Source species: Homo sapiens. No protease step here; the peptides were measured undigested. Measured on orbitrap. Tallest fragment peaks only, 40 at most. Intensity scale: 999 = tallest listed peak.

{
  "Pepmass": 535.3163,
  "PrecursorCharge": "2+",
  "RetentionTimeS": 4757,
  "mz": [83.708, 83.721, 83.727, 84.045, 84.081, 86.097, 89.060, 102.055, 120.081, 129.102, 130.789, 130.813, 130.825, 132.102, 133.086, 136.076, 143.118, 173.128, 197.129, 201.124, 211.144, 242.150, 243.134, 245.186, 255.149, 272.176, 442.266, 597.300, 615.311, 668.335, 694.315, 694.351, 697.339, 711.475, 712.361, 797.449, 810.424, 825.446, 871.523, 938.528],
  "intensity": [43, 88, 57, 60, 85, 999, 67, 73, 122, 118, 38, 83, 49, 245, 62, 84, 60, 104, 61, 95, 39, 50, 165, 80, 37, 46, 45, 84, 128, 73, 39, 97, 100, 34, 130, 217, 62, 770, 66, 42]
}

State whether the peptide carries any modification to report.
Nope.

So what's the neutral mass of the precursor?
That works out to 1068.618 Da: (m/z − 1.00728) × 2.

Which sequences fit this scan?
LERSEPLLL
Match probability: 0.98

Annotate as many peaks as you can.
84.045 (Imm-E-H2O), 86.097 (Imm-L/I), 102.055 (Imm-E), 132.102 (y1), 211.144 (int PL), 243.134 (b2), 245.186 (y2), 597.300 (b5-H2O), 615.311 (b5), 694.351 (b6-H2O), 712.361 (b6), 797.449 (a7), 825.446 (b7), 938.528 (b8)